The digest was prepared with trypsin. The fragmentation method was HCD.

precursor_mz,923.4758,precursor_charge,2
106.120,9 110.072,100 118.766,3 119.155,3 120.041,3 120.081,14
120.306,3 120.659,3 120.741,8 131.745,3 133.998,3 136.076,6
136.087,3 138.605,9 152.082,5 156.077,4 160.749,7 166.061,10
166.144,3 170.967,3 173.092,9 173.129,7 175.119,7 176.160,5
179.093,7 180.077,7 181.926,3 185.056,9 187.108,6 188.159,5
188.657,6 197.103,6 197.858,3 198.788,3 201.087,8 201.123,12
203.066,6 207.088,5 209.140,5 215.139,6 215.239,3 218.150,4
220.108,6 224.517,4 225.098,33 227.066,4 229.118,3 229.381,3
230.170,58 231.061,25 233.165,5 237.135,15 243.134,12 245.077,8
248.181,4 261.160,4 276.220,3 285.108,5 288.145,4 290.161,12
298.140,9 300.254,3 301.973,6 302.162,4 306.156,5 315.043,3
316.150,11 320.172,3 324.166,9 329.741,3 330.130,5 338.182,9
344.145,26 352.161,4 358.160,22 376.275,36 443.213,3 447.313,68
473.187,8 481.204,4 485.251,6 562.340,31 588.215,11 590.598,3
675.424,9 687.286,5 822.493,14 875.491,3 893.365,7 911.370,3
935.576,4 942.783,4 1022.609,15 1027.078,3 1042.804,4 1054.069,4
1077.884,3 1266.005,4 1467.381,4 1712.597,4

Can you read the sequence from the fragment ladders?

Precursor neutral mass is 1844.937 Da (m/z 923.4758, charge state 2+).

Start at 19.018 (water plus a proton) and follow the y series from the C-terminus:
y1 376.275: +357.257 = K(+229.16)
y2 447.313: +71.038 = A
y3 562.340: +115.027 = D
y4 675.424: +113.084 = L/I
y5 822.493: +147.069 = F
y6 935.576: +113.083 = L/I
y7 1022.609: +87.033 = S
Step from the last y ion to MH+: 823.34 = unidentified residues

For the b series, read from the N-terminus and start from a proton (1.007):
b2 231.061: +230.054 = maybe D + D
b3 344.145: +113.084 = L/I
b4 473.187: +129.042 = E
b5 588.215: +115.028 = D
b6 687.286: +99.071 = V
b8 911.370: +224.084 = a gap that may be H + S (this step gives no order)

Given the precursor mass, the b ion at 687.286 and the y ion at 1022.609 break bonds that are 137.06 apart: H

So far the sequence reads [230.054 Da]LEDVHSLFLDAK(+229.16), with masses in place of the unread parts. I and L are not distinguished.

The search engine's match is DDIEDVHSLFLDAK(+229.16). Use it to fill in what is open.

DD weighs 230.054, for the gap of 230.054.
Calculated mass 1844.936 Da; observed 1844.937 Da.

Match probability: 0.99
Peak annotations: 110.07 -> imm(H), 120.08 -> imm(F), 173.13 -> int. SL-CO, 197.10 -> int. HS-CO, 201.12 -> int. SL, 203.07 -> a2, 207.09 -> int. HS-H2O, 209.14 -> int. VH-CO, 215.14 -> int. IE-CO, 225.10 -> int. HS, 227.07 -> int. ED-H2O, 229.12 -> int. DI, 230.17 -> whole tag, 231.06 -> b2, 233.17 -> int. LF-CO, 237.14 -> int. VH, 243.13 -> int. IE, 245.08 -> int. ED, 261.16 -> int. LF, 306.16 -> int. VHS-H2O, 316.15 -> a3, 320.17 -> int. HSL-H2O, 324.17 -> int. VHS, 338.18 -> int. HSL, 344.15 -> b3, 352.16 -> int. DVH, 358.16 -> int. DIE, 376.28 -> y1, 447.31 -> y2, 473.19 -> b4, 481.20 -> int. EDVH, 485.25 -> int. HSLF, 562.34 -> y3, 588.22 -> b5, 675.42 -> y4, 687.29 -> b6, 822.49 -> y5, 893.37 -> b8-H2O, 911.37 -> b8, 935.58 -> y6, 1022.61 -> y7